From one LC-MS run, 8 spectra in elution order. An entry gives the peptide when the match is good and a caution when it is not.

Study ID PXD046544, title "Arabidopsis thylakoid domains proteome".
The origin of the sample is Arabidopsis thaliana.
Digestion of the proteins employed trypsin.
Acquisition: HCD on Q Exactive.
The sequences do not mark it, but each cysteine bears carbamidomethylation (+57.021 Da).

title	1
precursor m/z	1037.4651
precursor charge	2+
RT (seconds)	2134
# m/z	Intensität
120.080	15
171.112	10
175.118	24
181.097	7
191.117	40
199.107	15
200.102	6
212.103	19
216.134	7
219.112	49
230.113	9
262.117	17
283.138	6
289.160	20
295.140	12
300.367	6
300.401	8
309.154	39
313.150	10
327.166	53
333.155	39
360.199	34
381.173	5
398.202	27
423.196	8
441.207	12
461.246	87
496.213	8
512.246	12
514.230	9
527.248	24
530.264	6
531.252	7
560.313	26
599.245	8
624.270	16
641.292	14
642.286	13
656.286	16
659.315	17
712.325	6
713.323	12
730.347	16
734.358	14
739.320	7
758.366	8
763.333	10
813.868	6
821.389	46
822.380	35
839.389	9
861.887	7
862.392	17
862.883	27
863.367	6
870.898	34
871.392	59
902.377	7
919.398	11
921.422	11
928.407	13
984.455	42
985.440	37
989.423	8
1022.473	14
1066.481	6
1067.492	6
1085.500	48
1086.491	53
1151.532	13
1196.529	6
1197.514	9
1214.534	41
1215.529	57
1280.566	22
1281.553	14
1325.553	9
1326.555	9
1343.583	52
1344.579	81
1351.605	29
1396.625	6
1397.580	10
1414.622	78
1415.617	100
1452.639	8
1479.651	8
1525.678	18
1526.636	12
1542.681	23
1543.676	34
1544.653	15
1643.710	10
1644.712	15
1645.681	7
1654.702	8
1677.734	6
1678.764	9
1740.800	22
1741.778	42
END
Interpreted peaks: 120.080 immonium F, 171.112 int PT-28, 175.118 y1, 181.097 int PT-18, 191.117 a2, 199.107 int PT, 200.102 int QA, 212.103 int NP, 219.112 b2, 230.113 int TQ, 262.117 int FN, 289.160 y2, 295.140 int NPT-18, 309.154 int PTQ-18, 313.150 int NPT, 327.166 int PTQ, 333.155 b3, 360.199 y3, 398.202 int PTQA, 441.207 int NPTQ, 461.246 y4, 514.230 b5-17, 527.248 int PTQAE, 531.252 b5, 560.313 y5, 641.292 b6-18, 642.286 b6-17, 656.286 int PTQAEE, 659.315 b6, 713.323 b7-17, 730.347 b7, 763.333 y13-18^2+, 813.868 y14-18^2+, 822.380 y7, 839.389 y15-64^2+, 862.392 y15-18^2+, 862.883 y15-17^2+, 871.392 y15^2+, 919.398 y16-18^2+, 928.407 y16^2+, 985.440 y8, 1086.491 y9, 1151.532 y10-64, 1197.514 y10-18, 1215.529 y10, 1280.566 y11-64, 1326.555 y11-18, 1344.579 y11, 1351.605 y12-64, 1397.580 y12-18, 1415.617 y12, 1525.678 y13-18, 1526.636 y13-17, 1543.676 y13, 1644.712 y14, 1741.778 y15
Suggested sequence: AFNPTQAEETYS[+27.9949]M[+15.9949]VTANR (90%)
Mass error: +2.3 ppm
Intensity explained: 68%
Precursor neutral mass: 2072.916 Da

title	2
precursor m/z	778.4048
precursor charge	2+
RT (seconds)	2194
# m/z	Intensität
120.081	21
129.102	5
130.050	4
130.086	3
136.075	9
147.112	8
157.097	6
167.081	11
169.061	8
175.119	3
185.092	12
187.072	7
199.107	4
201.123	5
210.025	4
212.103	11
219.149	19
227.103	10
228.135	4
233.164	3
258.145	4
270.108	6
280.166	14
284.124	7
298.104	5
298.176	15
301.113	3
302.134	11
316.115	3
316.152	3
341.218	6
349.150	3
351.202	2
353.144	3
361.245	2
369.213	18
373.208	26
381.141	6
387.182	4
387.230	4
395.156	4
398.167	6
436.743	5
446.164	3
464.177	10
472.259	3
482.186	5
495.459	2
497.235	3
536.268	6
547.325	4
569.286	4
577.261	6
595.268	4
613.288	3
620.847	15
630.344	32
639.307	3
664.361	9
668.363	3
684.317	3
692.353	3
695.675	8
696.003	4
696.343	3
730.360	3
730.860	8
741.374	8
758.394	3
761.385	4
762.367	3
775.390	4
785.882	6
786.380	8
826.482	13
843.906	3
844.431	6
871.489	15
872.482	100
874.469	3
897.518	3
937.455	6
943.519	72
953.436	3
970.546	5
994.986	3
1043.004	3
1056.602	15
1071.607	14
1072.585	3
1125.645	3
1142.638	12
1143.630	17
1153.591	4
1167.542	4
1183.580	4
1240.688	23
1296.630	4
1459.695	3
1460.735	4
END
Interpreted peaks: 169.061 b2-18, 175.119 y1, 187.072 b2, 280.166 int PSI-18, 284.124 int GEP, 298.104 b3-18, 298.176 int PSI, 316.115 b3, 369.213 int PSIA, 373.208 int TLTG, 395.156 b4-18, 436.743 y8^2+, 472.259 y9^2+, 482.186 b5-18, 547.325 y5, 595.268 b6-18, 613.288 b6, 620.847 y12^2+, 684.317 b7, 758.394 y7-17, 872.482 y8, 943.519 y9, 1056.602 y10, 1143.630 y11, 1240.688 y12
Suggested sequence: EGEPSIAPS[+27.9949]LTLTGR (85%)
Mass error: +3.9 ppm
Intensity explained: 45%
Precursor neutral mass: 1554.795 Da

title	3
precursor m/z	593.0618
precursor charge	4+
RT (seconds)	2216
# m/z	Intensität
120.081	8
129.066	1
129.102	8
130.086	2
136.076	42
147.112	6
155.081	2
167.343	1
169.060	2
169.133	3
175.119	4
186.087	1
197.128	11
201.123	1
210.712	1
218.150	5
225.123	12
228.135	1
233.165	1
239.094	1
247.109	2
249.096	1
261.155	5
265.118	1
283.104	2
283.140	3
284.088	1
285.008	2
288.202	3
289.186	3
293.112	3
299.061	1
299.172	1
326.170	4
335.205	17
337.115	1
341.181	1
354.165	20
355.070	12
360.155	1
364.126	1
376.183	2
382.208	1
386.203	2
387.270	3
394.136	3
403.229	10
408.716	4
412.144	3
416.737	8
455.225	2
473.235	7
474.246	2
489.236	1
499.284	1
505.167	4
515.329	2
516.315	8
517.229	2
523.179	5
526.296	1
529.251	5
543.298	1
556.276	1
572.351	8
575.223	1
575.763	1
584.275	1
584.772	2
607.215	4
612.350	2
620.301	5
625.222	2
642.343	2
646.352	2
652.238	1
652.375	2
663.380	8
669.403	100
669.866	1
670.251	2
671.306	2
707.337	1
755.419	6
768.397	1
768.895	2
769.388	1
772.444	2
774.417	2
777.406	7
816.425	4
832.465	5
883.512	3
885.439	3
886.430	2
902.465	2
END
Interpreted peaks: 120.081 immonium F, 129.102 y1-18, 130.086 y1-17, 147.112 y1, 261.155 y2, 376.183 y3, 408.716 y7^2+, 455.225 y4-18, 473.235 y4, 529.251 b4, 612.350 b11^2+, 620.301 y5, 755.419 b6, 768.397 b14-18^2+, 768.895 b14-17^2+, 777.406 b14^2+, 816.425 y7, 883.512 b7
Suggested sequence: RWADIIKPGSVNTDPVFPN[+0.9840]NK (85%); RWADIIKPGSVNTDPVFPNN[+0.9840]K (5%)
Mass error: +0.2 ppm
Intensity explained: 16%
Precursor neutral mass: 2368.218 Da

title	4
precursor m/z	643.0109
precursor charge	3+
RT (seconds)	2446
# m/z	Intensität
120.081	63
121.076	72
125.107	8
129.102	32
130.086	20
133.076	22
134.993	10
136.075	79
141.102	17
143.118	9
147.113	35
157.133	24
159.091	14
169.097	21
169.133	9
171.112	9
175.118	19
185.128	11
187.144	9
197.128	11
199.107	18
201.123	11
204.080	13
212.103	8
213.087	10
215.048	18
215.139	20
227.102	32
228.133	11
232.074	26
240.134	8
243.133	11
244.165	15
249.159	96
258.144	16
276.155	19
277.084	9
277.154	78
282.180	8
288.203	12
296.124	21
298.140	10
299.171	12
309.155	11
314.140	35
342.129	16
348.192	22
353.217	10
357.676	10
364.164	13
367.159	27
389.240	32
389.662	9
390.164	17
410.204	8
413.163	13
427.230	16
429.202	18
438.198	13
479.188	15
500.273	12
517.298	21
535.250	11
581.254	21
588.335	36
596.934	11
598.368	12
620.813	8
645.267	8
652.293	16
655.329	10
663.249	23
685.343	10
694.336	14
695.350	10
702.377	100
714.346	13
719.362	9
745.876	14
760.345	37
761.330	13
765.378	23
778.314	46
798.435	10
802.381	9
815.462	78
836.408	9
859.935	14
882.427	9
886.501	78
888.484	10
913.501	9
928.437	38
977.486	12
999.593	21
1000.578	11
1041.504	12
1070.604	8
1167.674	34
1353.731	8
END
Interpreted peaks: 129.102 y1-18, 130.086 y1-17, 136.075 immonium Y, 141.102 int AP-28, 147.113 y1, 157.133 int AL-28, 169.097 int AP, 185.128 int AL, 199.107 int PE-28, 215.139 int IE-28, 227.102 int PE, 228.133 int LN, 240.134 int APA, 243.133 int IE, 249.159 a2, 258.144 y2-18, 276.155 y2, 277.154 b2, 282.180 int PAL, 298.140 int APE, 299.171 int ALN, 342.129 int PES[+27.9949], 348.192 b3, 353.217 int APAL, 389.240 y3, 413.163 int APES[+27.9949], 427.230 b4-18, 500.273 y4-17, 517.298 y4, 581.254 int PES[+27.9949]APA, 588.335 y5, 685.343 y6-17, 702.377 y6, 760.345 b7, 798.435 y7-17, 815.462 y7, 886.501 y8, 928.437 b9, 999.593 y9, 1167.674 y11, 1353.731 y13
Suggested sequence: LYAPES[+27.9949]APALALNAQIEK (85%)
Mass error: +0.5 ppm
Intensity explained: 56%
Precursor neutral mass: 1926.011 Da

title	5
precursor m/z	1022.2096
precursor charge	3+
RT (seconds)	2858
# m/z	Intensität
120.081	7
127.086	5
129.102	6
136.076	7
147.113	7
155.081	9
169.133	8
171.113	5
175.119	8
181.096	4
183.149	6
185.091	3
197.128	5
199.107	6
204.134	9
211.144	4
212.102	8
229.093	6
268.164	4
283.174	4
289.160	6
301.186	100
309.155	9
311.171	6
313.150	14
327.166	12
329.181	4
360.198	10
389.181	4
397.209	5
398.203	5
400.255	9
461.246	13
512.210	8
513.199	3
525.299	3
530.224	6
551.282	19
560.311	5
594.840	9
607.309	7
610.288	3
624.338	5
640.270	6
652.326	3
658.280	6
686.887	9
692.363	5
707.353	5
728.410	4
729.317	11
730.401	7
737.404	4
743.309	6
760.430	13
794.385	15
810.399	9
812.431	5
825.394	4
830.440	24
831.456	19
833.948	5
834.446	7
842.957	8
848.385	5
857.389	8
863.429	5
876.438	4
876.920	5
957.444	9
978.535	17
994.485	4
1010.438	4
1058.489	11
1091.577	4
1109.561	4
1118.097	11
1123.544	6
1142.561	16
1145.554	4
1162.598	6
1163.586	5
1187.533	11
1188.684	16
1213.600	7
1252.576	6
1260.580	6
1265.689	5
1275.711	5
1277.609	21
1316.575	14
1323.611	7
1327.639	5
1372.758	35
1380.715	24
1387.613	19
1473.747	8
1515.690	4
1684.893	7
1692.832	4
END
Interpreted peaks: 120.081 immonium F, 169.133 int PV-28, 171.113 int GL, 175.119 y1, 181.096 int TP-18, 183.149 int PI-28, 185.091 int PS, 197.128 int PV, 199.107 int TP, 211.144 int PI, 212.102 int PN, 268.164 int APV, 301.186 a3, 311.171 b3-18, 313.150 int PNT, 329.181 b3, 397.209 int EAPV, 525.299 b5, 551.282 int PPQLD, 594.840 y12^2+, 624.338 b12-18^2+, 686.887 y14^2+, 728.410 y15-18^2+, 737.404 y15^2+, 760.430 y8, 812.431 b8-18, 830.440 b8, 831.456 y9, 833.948 y17-18^2+, 834.446 y17-17^2+, 842.957 y17^2+, 978.535 y10, 1109.561 y22-17^2+, 1118.097 y22^2+, 1188.684 y12, 1265.689 b12, 1275.711 y13, 1372.758 y14, 1380.715 b13, 1684.893 y17, 1692.832 b16
Suggested sequence: KEAPVGFTPPQLDPNTPSPIFAGSTGGLLR (90%)
Mass error: +1.3 ppm
Intensity explained: 52%
Precursor neutral mass: 3063.607 Da

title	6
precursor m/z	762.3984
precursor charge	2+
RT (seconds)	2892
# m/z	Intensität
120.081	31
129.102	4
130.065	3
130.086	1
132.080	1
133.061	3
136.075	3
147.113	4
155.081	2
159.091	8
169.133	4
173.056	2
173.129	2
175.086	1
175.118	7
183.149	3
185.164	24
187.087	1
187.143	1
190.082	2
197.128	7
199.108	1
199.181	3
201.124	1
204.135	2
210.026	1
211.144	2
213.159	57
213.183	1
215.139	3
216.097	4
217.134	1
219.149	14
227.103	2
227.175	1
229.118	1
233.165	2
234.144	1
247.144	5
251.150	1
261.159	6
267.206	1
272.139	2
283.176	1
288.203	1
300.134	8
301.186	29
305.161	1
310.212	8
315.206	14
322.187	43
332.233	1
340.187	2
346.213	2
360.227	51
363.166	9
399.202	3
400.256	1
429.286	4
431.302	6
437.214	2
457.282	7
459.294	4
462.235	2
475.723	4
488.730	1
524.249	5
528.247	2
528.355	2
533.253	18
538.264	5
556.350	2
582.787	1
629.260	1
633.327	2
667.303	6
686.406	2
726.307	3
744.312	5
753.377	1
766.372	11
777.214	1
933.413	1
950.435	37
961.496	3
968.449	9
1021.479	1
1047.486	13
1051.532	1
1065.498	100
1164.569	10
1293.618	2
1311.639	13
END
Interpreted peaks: 120.081 immonium F, 159.091 immonium W, 169.133 int VP-28, 175.118 y1, 185.164 a2, 197.128 int VP, 201.124 int VE-28, 213.159 b2, 219.149 int FV-28, 229.118 int VE, 233.165 int LF-28, 247.144 int FV, 261.159 int LF, 272.139 int PW[+15.9949]-28, 300.134 int PW[+15.9949], 305.161 y2-17, 322.187 y2, 332.233 a3, 360.227 b3, 399.202 int VPW[+15.9949], 431.302 a4, 437.214 y3, 457.282 int LFVP, 459.294 b4, 475.723 y7-18^2+, 524.249 y8-18^2+, 528.247 int PW[+15.9949]VE, 528.355 a5, 533.253 y8^2+, 538.264 y4, 556.350 b5, 582.787 y9^2+, 667.303 y5, 766.372 y6, 950.435 y7-18, 968.449 y7, 1047.486 y8-18, 1065.498 y8, 1164.569 y9, 1293.618 y10-18, 1311.639 y10
Suggested sequence: VLFVPW[+15.9949]VETDFR (90%)
Mass error: +0.2 ppm
Intensity explained: 78%
Precursor neutral mass: 1522.782 Da

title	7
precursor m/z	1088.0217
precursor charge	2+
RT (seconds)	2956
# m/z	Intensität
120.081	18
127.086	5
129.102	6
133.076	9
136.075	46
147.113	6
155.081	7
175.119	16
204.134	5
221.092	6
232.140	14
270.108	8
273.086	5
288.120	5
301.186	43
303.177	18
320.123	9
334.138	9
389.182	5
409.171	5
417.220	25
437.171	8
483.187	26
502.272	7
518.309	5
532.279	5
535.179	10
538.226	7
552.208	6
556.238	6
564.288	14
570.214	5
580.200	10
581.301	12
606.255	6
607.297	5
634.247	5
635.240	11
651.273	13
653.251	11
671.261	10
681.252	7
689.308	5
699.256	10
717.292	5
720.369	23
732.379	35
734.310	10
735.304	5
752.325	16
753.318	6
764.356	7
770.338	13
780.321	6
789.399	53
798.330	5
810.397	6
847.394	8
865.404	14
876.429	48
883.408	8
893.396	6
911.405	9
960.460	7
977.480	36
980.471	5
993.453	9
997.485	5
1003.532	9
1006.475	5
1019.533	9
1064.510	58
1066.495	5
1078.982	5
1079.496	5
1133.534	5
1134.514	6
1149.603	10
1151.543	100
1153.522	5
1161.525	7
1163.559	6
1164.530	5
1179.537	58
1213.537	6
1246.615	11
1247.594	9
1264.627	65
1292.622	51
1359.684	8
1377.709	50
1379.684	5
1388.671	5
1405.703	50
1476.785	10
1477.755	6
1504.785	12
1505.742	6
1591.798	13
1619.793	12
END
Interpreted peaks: no ion series assigned
Suggested sequence: unassigned
Precursor neutral mass: 2174.029 Da

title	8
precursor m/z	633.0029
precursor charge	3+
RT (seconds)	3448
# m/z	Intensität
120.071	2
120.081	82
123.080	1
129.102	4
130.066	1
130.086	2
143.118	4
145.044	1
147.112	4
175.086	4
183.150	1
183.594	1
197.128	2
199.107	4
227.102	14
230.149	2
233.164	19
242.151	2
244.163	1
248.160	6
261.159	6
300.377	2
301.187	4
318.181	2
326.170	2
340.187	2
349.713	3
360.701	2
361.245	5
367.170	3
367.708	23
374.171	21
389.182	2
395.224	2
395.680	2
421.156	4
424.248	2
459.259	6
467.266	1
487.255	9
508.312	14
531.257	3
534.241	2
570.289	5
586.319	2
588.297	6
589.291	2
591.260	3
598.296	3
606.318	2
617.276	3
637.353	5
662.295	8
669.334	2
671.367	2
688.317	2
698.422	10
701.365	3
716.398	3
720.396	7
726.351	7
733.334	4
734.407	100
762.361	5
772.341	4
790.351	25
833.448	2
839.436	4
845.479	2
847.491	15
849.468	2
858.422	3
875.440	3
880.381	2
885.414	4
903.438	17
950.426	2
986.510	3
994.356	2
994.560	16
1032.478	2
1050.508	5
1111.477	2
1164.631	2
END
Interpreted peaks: 120.081 immonium F, 129.102 y1-18, 130.086 y1-17, 147.112 y1, 175.086 a1, 199.107 int PE-28, 227.102 int PE, 230.149 y2-18, 233.164 int IF-28, 242.151 int LGA, 248.160 y2, 261.159 int IF, 318.181 int GIF, 340.187 int IPE, 361.245 y3, 367.708 y6^2+, 374.171 int PEF, 389.182 int AM[+15.9949]LG, 421.156 b3, 424.248 y7^2+, 487.255 int FIPE, 508.312 y4, 534.241 b4, 591.260 b5, 598.296 b6-64, 637.353 y5, 662.295 b6, 669.334 b7-64, 716.398 y6-18, 726.351 b8-64, 733.334 b7, 734.407 y6, 762.361 a8, 772.341 b8-18, 790.351 b8, 839.436 b9-64, 847.491 y7, 875.440 a9, 903.438 b9, 986.510 b10-64, 994.560 y8, 1050.508 b10
Suggested sequence: W[+15.9949]AM[+15.9949]LGAAGIFIPEFLTK (70%)
Precursor neutral mass: 1895.987 Da